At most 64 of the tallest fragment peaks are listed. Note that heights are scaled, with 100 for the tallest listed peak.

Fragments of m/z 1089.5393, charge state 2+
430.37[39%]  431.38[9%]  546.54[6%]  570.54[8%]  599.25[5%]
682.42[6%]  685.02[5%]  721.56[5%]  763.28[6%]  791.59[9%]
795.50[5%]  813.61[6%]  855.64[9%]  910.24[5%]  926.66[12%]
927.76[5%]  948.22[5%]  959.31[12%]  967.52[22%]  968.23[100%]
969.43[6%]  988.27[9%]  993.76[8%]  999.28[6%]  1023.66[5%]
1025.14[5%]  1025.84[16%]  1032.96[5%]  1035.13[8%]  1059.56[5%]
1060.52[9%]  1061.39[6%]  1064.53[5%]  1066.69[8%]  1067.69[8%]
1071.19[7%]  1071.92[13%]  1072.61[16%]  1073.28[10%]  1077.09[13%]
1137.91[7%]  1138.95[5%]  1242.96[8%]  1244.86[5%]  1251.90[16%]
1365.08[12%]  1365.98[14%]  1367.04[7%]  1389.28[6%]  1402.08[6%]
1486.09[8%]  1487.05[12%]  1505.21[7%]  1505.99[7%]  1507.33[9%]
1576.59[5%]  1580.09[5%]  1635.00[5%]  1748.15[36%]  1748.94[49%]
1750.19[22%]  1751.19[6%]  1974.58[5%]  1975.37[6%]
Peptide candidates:
#1 GADPEETILN[Deamidated]AFKVFDPEGK (0.45)
#2 GADPEETILNAFKVFDPEGK with an M+1 precursor (0.35)
Labelled peaks, taking the likeliest candidate:
- y4, 430.37
- y4 iso1, 431.38
- b7-H2O, 682.42
- y7, 791.59
- b8-H2O, 795.50
- b8, 813.61
- b9, 926.66
- b9 iso1, 927.76
- y17-H2O^2+, 959.31
- y17^2+, 968.23
- b18^2+, 988.27
- b10-H2O, 1023.66
- y18^2+, 1025.84
- y9, 1066.69
- y10, 1137.91
- y10 iso1, 1138.95
- y12, 1365.98
- y12 iso1, 1367.04
- b14, 1487.05
- y14, 1580.09
- b16, 1748.94

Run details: The sample derives from Mus musculus. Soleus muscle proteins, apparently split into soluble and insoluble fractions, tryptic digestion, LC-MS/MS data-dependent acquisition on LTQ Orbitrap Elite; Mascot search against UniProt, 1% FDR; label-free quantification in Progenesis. enzyme=trypsin. Acquisition details: instrument LTQ Orbitrap Elite, fragmentation CID. Fragment tolerance: 0.5 m/z.